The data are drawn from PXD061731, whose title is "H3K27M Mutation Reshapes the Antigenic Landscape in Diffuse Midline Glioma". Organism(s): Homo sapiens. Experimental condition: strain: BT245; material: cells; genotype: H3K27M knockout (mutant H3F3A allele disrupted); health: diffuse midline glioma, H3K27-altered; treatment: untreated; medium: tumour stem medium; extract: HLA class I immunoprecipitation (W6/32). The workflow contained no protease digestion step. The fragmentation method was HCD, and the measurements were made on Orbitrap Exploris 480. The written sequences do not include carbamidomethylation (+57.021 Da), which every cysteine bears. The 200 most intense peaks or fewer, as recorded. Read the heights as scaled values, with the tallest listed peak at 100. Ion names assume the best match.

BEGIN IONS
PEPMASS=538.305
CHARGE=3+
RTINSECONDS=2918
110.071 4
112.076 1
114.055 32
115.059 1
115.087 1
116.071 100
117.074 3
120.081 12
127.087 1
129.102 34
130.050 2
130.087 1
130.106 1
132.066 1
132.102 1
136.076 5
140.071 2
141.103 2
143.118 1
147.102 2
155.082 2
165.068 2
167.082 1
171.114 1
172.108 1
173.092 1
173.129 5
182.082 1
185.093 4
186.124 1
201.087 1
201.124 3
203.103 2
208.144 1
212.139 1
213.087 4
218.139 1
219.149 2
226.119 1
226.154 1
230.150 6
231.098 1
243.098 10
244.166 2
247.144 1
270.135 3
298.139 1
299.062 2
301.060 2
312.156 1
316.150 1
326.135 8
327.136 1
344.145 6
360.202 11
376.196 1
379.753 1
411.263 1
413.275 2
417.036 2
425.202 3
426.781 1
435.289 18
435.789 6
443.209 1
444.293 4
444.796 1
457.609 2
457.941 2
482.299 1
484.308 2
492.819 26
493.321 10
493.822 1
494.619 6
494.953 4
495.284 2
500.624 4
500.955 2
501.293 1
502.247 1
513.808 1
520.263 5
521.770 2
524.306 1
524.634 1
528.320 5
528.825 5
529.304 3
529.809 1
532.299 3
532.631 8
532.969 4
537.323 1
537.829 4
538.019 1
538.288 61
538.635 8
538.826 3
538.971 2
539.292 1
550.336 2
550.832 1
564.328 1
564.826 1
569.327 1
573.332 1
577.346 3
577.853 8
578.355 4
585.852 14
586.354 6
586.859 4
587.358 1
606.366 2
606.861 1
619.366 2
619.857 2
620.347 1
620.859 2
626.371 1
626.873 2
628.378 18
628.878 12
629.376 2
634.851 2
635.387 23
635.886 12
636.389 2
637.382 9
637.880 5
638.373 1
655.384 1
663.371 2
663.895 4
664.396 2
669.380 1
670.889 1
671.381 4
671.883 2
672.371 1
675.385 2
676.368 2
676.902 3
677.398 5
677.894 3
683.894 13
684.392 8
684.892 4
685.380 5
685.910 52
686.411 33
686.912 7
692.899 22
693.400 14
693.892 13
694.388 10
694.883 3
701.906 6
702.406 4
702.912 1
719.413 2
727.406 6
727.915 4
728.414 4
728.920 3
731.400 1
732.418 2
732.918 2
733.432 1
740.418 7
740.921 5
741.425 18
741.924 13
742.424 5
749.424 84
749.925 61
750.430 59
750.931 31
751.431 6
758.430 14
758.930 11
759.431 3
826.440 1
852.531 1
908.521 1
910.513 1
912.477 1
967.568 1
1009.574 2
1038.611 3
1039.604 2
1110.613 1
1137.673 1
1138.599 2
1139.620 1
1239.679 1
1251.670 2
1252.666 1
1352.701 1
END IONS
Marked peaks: y1+ +P at 116.07, y2+ +K at 244.17, y8++ at 492.82, y9++ +D at 550.34, y10++ +A at 585.85, y11++ +V at 635.39, y12++ +T at 685.91, y12+++ at 457.61, y13+++ +E at 500.62, b1+ +[Acetyl]-A at 114.06, b2+ +E at 243.10, b3+ +T at 344.15, b4+ +V at 443.21, b9++ at 521.77, b11++ +LI at 634.85, b12++ +T at 685.38, b13++ +K at 749.42, y2-H2O+ at 226.15, y8-NH3++ at 484.31, y11-NH3++ at 626.87, y12-H2O++ at 676.90, y12-NH3++ at 677.40, y13-H2O++ at 741.43, b3-H2O+ at 326.14, b4-H2O+ at 425.20, b11-NH3+ at 1251.67, b12-H2O++ at 676.37, b13-H2O++ at 740.42, a3+ at 316.15, precursor-H2O+++ at 532.30, precursor-NH3+++ at 532.63, internal VA-CO at 143.12, internal VA at 171.11, internal TV-CO at 173.13, internal TV at 201.12, internal ET-CO at 203.10, internal TK-H2O at 212.14, internal ET-H2O at 213.09, internal TK at 230.15, internal ET at 231.10, b1+ isotope at 115.06, y1+ isotope at 117.07, b3-H2O+ isotope at 327.14, y12+++ isotope at 457.94, y8++ isotope at 493.32, y8++ 2nd isotope at 493.82, y13+++ isotope at 500.96, y13+++ 2nd isotope at 501.29, precursor-NH3+++ isotope at 532.97, y9++ isotope at 550.83, y10++ isotope at 586.35, y10++ 2nd isotope at 586.86, y10++ 3rd isotope at 587.36, y11++ isotope at 635.89, y11++ 2nd isotope at 636.39, y12-NH3++ isotope at 677.89, y12++ isotope at 686.41, y12++ 2nd isotope at 686.91, b13-H2O++ isotope at 740.92, y13-H2O++ isotope at 741.92, y13-H2O++ 2nd isotope at 742.42, b13++ isotope at 749.93, b13++ 2nd isotope at 750.43, b13++ 3rd isotope at 750.93, b11-NH3+ isotope at 1252.67
Best hit: [Acetyl]-AETVADTRRLITKP (99%)
Molecular formula: C69H121N21O23
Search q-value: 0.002
Organism: Homo sapiens